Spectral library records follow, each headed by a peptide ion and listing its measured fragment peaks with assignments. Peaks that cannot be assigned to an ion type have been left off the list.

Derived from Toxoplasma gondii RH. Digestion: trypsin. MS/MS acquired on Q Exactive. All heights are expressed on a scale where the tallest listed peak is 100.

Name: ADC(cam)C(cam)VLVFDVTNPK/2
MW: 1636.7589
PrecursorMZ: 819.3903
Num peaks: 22
120.081 66 F immonium
129.103 93 y1-H2O
130.087 20 y1-NH3
133.043 23 C(cam) immonium
147.114 36 y1
226.156 16 y2-H2O
244.166 90 y2
315.167 9 int. VTN
341.182 25 y3-NH3
347.103 19 b3
358.210 43 y3
362.173 22 int. VFD
442.232 9 y4-NH3
459.257 54 y4
475.254 10 int. LVFD
507.135 11 b4
558.326 39 y5
606.204 24 b5
673.354 30 y6
803.400 24 y7-NH3
919.492 89 y8
1032.573 100 y9
P(correct): 99%

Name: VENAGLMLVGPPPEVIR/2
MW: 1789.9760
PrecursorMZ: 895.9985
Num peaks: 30
175.120 6 y1
186.088 5 int. NA
201.124 3 a2
229.119 6 b2
242.150 4 int. AGL
243.109 4 int. NAG
245.132 2 int. LM
288.203 3 y2
302.154 2 int. GLM
315.129 2 int. ENA
343.162 5 b3
356.193 7 int. NAGL
387.272 4 y3
471.220 4 b5
556.307 2 a6
567.278 5 b6-NH3
584.305 5 b6
698.318 8 b7-NH3
710.417 4 y6
715.343 4 b7
790.446 4 y7-NH3
807.475 61 y7
811.398 5 b8-NH3
828.433 2 b8
847.474 8 y8-NH3
864.495 100 y8
963.563 42 y9
1076.646 28 y10
1207.688 26 y11
1377.791 9 y13
P(correct): 99%